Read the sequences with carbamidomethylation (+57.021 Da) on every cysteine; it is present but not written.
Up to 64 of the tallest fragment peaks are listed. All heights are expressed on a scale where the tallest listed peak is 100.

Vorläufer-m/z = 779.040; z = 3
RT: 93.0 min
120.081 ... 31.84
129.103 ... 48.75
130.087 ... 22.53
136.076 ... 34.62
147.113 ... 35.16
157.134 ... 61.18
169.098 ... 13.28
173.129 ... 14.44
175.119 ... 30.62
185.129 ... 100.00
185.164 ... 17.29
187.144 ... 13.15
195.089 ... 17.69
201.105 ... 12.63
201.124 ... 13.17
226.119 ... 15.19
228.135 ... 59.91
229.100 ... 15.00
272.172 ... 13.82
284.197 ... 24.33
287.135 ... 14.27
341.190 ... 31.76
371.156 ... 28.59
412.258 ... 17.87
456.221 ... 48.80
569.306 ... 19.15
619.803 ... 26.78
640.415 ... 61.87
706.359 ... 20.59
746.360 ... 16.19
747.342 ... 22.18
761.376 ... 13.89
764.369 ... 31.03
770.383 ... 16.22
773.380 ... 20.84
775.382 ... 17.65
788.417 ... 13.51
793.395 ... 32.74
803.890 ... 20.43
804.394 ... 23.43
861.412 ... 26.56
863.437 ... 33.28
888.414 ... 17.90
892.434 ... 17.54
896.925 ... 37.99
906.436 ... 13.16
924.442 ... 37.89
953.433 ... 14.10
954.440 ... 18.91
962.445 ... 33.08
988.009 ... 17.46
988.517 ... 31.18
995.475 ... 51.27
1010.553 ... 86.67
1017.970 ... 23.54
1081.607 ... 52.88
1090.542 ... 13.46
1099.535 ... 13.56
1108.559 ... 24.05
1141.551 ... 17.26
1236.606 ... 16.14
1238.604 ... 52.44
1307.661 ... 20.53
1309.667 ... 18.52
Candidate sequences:
  ALVQMADGNQAQLAMSHLN[+0.9840]GHK (confidence 0.90)
PTMs: deamidation on N19
Chemical formula: C97H159N31O32S2
Calculated monoisotopic mass: 2334.1209 Da
Protein: Polypyrimidine tract-binding protein 1 (PTBP1, P26599)
Residues: 403-424
Organism: Homo sapiens
Neutral mass: 2334.098 Da
Annotation: 147.113 is y1, 341.190 is y3, 456.221 is y4, 569.306 is y5, 706.359 is y6, 793.395 is y7, 924.442 is y8, 995.475 is y9, 1108.559 is y10, 1236.606 is y11, 1307.661 is y12, 775.382 is y14²⁺, 803.890 is y15²⁺, 861.412 is y16²⁺, 896.925 is y17²⁺, 962.445 is y18²⁺, 185.129 is b2, 284.197 is b3, 412.258 is b4, 129.103 is y1-H2O, 130.087 is y1-NH3, 906.436 is y8-H2O, 1090.542 is y10-H2O, 888.414 is y17-NH3²⁺, 953.433 is y18-H2O²⁺, 1017.970 is b20-NH3²⁺, 157.134 is a2, 773.380 is prec-NH3³⁺, 195.089 is internal-GH, 228.135 is internal-VQ, 804.394 is y15²⁺ isotope

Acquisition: Origin (species): Homo sapiens. Sample conditions: run type: fraction series; strain: HEK293; material: cells; dose: 250 µg peptide; fraction: 06. Frag. method: HCD.